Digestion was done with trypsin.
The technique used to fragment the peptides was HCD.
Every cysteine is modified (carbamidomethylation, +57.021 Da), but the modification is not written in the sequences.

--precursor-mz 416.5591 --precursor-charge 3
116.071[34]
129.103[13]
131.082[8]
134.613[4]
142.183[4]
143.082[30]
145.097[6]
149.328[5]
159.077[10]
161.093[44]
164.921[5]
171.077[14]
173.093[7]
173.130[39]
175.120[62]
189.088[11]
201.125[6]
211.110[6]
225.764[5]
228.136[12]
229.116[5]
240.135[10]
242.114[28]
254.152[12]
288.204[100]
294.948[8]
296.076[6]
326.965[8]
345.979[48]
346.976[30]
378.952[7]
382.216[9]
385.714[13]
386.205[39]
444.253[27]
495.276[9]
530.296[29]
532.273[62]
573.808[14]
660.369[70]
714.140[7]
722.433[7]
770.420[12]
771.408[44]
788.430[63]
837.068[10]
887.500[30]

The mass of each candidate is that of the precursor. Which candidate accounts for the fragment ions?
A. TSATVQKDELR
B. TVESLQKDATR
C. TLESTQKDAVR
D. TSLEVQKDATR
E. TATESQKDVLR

A
Matched b and y ions by option: 10 for A, 3 for B, 3 for C, 4 for D and 4 for E.

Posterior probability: 0.99
Fragment ions: 175.120 is y1, 288.204 is y2, 532.273 is y4, 660.369 is y5, 788.430 is y6, 887.500 is y7, 444.253 is y7^2, 530.296 is y9^2, 573.808 is y10^2, 189.088 is b2, 770.420 is y6-18, 771.408 is y6-17, 385.714 is y6-18^2, 386.205 is y6-17^2, 171.077 is b2-18, 242.114 is b3-18, 161.093 is a2, 131.082 is SA-28 internal, 145.097 is AT-28 internal, 159.077 is SA internal, 173.093 is AT internal, 173.130 is TV-28 internal, 201.125 is TV internal, 228.136 is VQ internal